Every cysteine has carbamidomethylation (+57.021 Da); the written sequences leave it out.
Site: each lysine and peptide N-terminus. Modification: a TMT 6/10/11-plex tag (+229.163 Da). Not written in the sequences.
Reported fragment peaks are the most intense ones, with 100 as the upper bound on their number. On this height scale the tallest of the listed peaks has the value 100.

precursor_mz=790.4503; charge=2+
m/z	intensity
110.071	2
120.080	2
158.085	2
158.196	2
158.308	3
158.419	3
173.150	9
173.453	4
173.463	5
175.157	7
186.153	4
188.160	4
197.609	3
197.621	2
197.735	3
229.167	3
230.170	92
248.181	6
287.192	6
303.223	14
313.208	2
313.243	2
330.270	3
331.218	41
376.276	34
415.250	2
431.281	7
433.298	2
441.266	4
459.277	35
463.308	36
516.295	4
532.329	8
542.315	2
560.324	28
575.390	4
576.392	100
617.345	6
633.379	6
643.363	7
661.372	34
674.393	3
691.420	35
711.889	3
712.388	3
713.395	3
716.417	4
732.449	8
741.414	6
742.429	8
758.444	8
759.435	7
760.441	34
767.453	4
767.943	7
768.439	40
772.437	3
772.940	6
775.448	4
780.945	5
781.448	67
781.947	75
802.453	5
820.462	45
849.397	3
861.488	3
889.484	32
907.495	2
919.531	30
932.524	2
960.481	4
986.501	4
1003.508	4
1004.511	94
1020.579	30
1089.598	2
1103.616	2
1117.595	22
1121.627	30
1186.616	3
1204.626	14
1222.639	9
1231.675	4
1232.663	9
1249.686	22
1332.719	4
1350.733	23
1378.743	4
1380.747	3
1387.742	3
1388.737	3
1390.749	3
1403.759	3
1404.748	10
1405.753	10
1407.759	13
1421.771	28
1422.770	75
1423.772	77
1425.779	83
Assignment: TQTTVEDLSK (99%)
Mods: only the fixed ones; Bond coverage: 9 of 9; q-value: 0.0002; Source protein: Glycerol kinase 2 (GK2, Q14410); Observed mass: 1578.886 Da; Order not shown by the fragments: none
Marked peaks:
- 230.170: tag ion
- 303.223: a1
- 331.218: b1
- 376.276: y1
- 431.281: a2
- 441.266: b2-H2O
- 459.277: b2
- 463.308: y2
- 532.329: a3
- 542.315: b3-H2O
- 560.324: b3
- 576.392: y3
- 633.379: a4
- 643.363: b4-H2O
- 661.372: b4
- 674.393: y4-NH3
- 691.420: y4
- 732.449: a5
- 742.429: b5-H2O
- 760.441: b5
- 781.448: precursor-H2O++
- 781.947: precursor-H2O++ iso1
- 802.453: y5-H2O
- 820.462: y5
- 861.488: a6
- 889.484: b6
- 919.531: y6
- 986.501: b7-H2O
- 1004.511: b7
- 1020.579: y7
- 1089.598: a8
- 1103.616: y8-H2O
- 1117.595: b8
- 1121.627: y8
- 1186.616: b9-H2O
- 1204.626: b9
- 1231.675: y9-H2O
- 1232.663: y9-NH3
- 1249.686: y9

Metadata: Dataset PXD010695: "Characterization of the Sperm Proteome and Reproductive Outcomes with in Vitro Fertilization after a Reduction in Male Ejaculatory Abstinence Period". Material from Homo sapiens was analysed. The sample: material: sperm from semen; clinical group: normal. The protease here was trypsin. Recorded with HCD fragmentation (instrument: Orbitrap Fusion).